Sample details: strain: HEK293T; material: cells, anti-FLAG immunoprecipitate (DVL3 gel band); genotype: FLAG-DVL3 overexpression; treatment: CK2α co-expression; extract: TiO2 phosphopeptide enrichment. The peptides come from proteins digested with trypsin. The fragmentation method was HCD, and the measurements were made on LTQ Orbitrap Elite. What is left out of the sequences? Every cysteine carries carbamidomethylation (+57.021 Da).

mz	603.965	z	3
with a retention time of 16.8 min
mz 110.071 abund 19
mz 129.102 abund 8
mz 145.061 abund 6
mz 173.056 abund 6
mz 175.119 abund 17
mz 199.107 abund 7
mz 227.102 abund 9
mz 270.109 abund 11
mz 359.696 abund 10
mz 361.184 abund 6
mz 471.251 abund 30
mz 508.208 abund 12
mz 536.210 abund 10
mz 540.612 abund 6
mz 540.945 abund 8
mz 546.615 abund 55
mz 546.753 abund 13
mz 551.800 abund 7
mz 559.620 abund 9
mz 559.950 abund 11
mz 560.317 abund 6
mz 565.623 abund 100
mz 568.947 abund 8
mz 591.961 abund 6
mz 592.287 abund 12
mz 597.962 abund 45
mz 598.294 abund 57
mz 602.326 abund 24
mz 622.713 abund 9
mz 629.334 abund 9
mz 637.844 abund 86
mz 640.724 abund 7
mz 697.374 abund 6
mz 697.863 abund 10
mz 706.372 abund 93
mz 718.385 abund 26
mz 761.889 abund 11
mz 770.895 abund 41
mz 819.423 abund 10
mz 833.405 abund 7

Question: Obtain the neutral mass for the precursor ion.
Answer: It is 1808.873 Da, since (m/z − 1.00728) × 3 gives that value.

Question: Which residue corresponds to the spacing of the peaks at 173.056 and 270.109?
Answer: Gap: 97.053 | Match: proline (P) | Residue mass: 97.053

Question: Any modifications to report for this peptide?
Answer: Yes; deamidation on N10.

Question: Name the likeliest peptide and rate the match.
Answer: DGPEHATRLN(deam)GTAKGER, 98%

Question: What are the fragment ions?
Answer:
mz,ion
175.119,y1
361.184,y3
560.317,y5
718.385,y7
359.696,y7++
833.405,y8
551.800,y10++
602.326,y11++
637.844,y12++
706.372,y13++
770.895,y14++
819.423,y15++
546.615,y15+++
565.623,y16+++
173.056,b2
270.109,b3
536.210,b5
546.753,b10++
629.334,y12-NH3++
697.374,y13-H2O++
697.863,y13-NH3++
761.889,y14-H2O++
145.061,a2
597.962,precursor-H2O+++
598.294,precursor-NH3+++
199.107,internal PE-CO
227.102,internal PE
110.071,Imm-H